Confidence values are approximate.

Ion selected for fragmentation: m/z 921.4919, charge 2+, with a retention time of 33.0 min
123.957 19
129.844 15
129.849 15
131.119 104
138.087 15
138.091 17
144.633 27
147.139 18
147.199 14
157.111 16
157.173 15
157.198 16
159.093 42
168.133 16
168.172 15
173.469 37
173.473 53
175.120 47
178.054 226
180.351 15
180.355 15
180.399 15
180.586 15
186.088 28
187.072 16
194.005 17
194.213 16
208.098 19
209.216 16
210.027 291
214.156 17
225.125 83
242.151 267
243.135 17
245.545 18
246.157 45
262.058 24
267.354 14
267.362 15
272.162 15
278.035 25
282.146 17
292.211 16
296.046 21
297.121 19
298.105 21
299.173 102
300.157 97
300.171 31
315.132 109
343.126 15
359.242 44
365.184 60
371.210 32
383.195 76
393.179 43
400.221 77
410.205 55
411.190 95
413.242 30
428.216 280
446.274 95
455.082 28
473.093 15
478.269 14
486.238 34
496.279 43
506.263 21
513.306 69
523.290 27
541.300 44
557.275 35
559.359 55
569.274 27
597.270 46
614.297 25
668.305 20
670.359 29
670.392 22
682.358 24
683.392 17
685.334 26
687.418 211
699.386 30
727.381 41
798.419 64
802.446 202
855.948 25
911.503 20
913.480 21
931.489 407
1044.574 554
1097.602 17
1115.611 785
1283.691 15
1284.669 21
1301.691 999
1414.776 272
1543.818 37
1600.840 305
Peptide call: LQGEIWALEDQLSLAR
Assignment confidence: 99%
Next best: none
Modifications: none
Theoretical neutral mass: 1840.9683 Da
Bonds covered: 14 of 15
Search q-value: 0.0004
Taxon: Kuenenia stuttgartiensis
Order not shown by the fragments: L1-Q2
Labelled peaks:
m/z 159.093: immonium W
m/z 175.120: y1
m/z 186.088: internal QG
m/z 187.072: internal GE
m/z 214.156: a2
m/z 225.125: b2-NH3
m/z 242.151: b2
m/z 243.135: internal EI
m/z 246.157: y2
m/z 272.162: internal SLA
m/z 282.146: b3-NH3
m/z 297.121: internal QGE-H2O
m/z 299.173: b3
m/z 300.157: internal GEI
m/z 300.171: internal IW
m/z 315.132: internal QGE
m/z 359.242: y3
m/z 371.210: internal IWA
m/z 400.221: a4
m/z 410.205: b4-H2O
m/z 411.190: b4-NH3
m/z 428.216: b4
m/z 446.274: y4
m/z 486.238: internal GEIW
m/z 513.306: a5
m/z 523.290: b5-H2O
m/z 541.300: b5
m/z 559.359: y5
m/z 670.392: y6-NH3
m/z 687.418: y6
m/z 699.386: a6
m/z 727.381: b6
m/z 798.419: b7
m/z 802.446: y7
m/z 855.948: y15-H2O^2
m/z 911.503: b8
m/z 913.480: y8-H2O
m/z 931.489: y8
m/z 1044.574: y9
m/z 1097.602: y10-H2O
m/z 1115.611: y10
m/z 1283.691: y11-H2O
m/z 1284.669: y11-NH3
m/z 1301.691: y11
m/z 1414.776: y12
m/z 1543.818: y13
m/z 1600.840: y14

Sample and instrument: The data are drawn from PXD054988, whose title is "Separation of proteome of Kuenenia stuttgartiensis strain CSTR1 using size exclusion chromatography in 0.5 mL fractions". The sample under study is from Candidatus Kuenenia stuttgartensis. Recorded for this sample: run type: fraction series; strain: CSTR1; material: cell extract; extract: size exclusion fraction F4 (0.5 mL); fraction: F4. The protein sample was treated with trypsin for digestion. The spectra come from Orbitrap Fusion, and fragmentation was by HCD.